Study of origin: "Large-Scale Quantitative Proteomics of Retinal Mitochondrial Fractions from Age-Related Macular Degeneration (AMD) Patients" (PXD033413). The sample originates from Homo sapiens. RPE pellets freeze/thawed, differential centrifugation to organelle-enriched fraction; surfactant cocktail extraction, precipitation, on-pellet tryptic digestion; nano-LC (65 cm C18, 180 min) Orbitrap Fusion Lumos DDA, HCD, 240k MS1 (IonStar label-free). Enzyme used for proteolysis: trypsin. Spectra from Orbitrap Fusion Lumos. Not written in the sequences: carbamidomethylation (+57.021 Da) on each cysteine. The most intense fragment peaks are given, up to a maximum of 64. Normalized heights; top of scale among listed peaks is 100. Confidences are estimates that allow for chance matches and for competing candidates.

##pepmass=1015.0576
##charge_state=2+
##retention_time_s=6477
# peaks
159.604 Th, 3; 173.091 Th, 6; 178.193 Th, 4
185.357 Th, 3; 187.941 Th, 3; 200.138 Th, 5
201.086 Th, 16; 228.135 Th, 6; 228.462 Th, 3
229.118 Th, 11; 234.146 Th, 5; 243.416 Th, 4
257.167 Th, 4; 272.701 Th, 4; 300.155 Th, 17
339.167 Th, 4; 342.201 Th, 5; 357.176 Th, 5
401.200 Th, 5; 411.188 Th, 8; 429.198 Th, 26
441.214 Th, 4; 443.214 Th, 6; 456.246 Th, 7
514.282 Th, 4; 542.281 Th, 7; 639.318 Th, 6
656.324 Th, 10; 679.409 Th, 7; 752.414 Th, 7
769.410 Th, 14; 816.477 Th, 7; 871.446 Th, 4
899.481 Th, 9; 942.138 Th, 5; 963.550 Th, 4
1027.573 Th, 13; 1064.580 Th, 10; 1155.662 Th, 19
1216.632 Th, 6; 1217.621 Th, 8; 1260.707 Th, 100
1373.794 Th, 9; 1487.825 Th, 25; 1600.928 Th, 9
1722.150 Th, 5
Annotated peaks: 234.146 [y2 +KS], 679.409 [y6], 816.477 [y7 +H], 963.550 [y8 +F], 1064.580 [y9 +T], 1260.707 [y11 +PV], 1373.794 [y12 +I], 1487.825 [y13 +N], 1600.928 [y14 +I], 201.086 [b2 +AE], 300.155 [b3 +V], 429.198 [b4 +E], 542.281 [b5 +I], 656.324 [b6 +N], 769.410 [b7 +I], 411.188 [b4-H2O], 173.091 [a2], 401.200 [a4], 200.138 [int(IN-CO)], 228.135 [int(IN)], 229.118 [int(EV)], 339.167 [int(EIN-H2O)], 342.201 [int(VEI)], 357.176 [int(EIN)], 456.246 [int(VEIN)]
Ranking:
- AEVEINIPVTFHGLFKKS (0.99)
Modifications: none
Molecular formula: C95H149N23O26
Theoretical neutral mass: 2028.1044 Da
Precursor error: -1.9 ppm
Bond coverage: 11 of 17
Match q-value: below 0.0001
Source protein: Retinoid isomerohydrolase (RPE65, Q16518)
Residues: 516-533
Measured neutral mass: 2028.101 Da